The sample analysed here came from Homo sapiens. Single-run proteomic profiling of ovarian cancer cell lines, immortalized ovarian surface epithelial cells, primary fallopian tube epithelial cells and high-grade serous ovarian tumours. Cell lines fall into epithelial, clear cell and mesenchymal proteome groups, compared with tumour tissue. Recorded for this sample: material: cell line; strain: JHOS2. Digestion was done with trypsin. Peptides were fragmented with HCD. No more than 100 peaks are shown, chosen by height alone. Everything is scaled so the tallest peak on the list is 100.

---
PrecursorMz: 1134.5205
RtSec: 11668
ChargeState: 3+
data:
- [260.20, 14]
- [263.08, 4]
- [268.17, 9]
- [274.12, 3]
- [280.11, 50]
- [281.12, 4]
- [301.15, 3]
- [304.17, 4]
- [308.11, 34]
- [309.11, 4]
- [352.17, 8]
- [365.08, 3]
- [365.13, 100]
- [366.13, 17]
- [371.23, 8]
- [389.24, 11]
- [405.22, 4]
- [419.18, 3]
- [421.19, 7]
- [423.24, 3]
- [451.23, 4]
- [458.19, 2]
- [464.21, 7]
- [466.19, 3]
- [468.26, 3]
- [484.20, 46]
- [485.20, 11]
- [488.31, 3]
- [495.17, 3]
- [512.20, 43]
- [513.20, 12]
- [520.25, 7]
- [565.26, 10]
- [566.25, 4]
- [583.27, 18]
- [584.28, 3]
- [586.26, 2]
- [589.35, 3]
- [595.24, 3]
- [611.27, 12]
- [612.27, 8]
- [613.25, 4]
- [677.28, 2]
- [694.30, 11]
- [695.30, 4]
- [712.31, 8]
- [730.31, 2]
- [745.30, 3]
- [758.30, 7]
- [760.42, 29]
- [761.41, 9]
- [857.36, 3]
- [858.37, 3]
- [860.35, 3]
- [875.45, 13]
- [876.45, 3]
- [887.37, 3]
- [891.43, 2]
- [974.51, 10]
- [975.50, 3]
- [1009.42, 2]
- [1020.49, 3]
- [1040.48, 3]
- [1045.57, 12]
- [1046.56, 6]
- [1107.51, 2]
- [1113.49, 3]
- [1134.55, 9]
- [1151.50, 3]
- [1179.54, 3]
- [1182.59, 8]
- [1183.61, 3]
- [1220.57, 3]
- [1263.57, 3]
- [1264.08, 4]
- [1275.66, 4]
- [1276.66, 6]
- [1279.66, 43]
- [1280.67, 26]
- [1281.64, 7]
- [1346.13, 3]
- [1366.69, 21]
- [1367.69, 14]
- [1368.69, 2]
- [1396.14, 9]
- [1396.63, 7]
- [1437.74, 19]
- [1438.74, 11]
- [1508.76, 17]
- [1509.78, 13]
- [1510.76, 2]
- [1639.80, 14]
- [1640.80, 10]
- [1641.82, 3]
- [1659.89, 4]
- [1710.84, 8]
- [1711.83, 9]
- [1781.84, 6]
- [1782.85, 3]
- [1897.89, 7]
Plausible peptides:
  C[+57.0215]FGFVTYSN[+0.9840]VEEADAAMAASPHAVDGNTVELK (low, 60%)
  C[+57.0215]FGFVTYSNVEEADAAMAASPHAVDGNTVELK picked at isotope +1 (very low, 35%)
The extra dalton could be deamidation or an isotope peak.
Protein: Heterogeneous nuclear ribonucleoprotein A0 (HNRNPA0, Q13151); Taxon: Homo sapiens; Observed mass: 3400.540 Da
Fragment ions under the best match: 260.20 -> y2, 389.24 -> y3, 488.31 -> y4, 589.35 -> y5, 760.42 -> y7, 875.45 -> y8, 974.51 -> y9, 1045.57 -> y10, 1182.59 -> y11, 1279.66 -> y12, 1366.69 -> y13, 1437.74 -> y14, 1508.76 -> y15, 1639.80 -> y16, 1710.84 -> y17, 891.43 -> y18++, 1396.14 -> y27++, 308.11 -> b2, 365.13 -> b3, 512.20 -> b4, 611.27 -> b5, 712.31 -> b6, 371.23 -> y3-H2O, 1040.48 -> y21-NH3++, 694.30 -> b6-H2O, 857.36 -> b7-H2O, 280.11 -> a2, 484.20 -> a4, 583.27 -> a5, 274.12 -> int. AAM, 304.17 -> int. GFV, 352.17 -> int. FGF, 366.13 -> int. YSN[+0.9840], 451.23 -> int. FGFV, 520.25 -> int. PHAVD, 281.12 -> a2 M+1, 309.11 -> b2 M+1, 485.20 -> a4 M+1, 513.20 -> b4 M+1, 584.28 -> a5 M+1, 612.27 -> b5 M+1, 858.37 -> b7-H2O M+1, 876.45 -> y8 M+1, 1280.67 -> y12 M+1, 1367.69 -> y13 M+1, 1368.69 -> y13 M+2, 1438.74 -> y14 M+1, 1509.78 -> y15 M+1, 1640.80 -> y16 M+1, 1641.82 -> y16 M+2